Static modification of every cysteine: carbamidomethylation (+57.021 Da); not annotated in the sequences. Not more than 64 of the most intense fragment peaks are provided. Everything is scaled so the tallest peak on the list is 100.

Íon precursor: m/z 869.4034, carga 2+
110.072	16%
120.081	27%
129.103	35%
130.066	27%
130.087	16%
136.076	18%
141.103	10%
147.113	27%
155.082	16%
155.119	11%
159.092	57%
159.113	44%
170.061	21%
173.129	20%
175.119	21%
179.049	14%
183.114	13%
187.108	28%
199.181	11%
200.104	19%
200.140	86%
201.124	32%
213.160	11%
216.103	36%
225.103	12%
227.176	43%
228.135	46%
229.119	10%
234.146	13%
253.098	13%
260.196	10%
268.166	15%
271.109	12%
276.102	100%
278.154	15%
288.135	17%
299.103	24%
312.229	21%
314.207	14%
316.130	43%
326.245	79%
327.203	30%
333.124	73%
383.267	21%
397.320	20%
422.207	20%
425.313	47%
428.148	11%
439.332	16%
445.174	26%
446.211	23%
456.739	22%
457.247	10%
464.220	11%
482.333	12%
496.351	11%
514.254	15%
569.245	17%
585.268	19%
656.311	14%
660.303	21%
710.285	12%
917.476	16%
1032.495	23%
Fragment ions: 129.10 (y1-H2O), 130.09 (y1-NH3), 136.08 (immonium Y), 147.11 (y1), 200.14 (a2), 228.14 (b2), 234.15 (y2), 327.20 (b3), 422.21 (y4), 585.27 (y5), 656.31 (y6)
ID: NLVSASESYMAYGMSK
Probability: 0.85
Other contenders: WEEFIDSNNNDLLK selected as M+1 (prob. 0.10)
Another sequence also explains some of the peaks.
Formula: C74H116N18O26S2
Error: +9.9 ppm
Explained intensity: 20%
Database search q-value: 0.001
Residues whose order the peaks leave open: N1-L2, S4-M10, G13-M14

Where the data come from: Source species: Neurospora crassa. Recorded for this sample: strain: FGSC 2489; genotype: wild type; medium: Vogel's salts, pre-grown on 2% sucrose; treatment: cellobiose; dose: 0.5%; time: 2 minute. The digesting enzyme was trypsin. Source instrument: Q Exactive.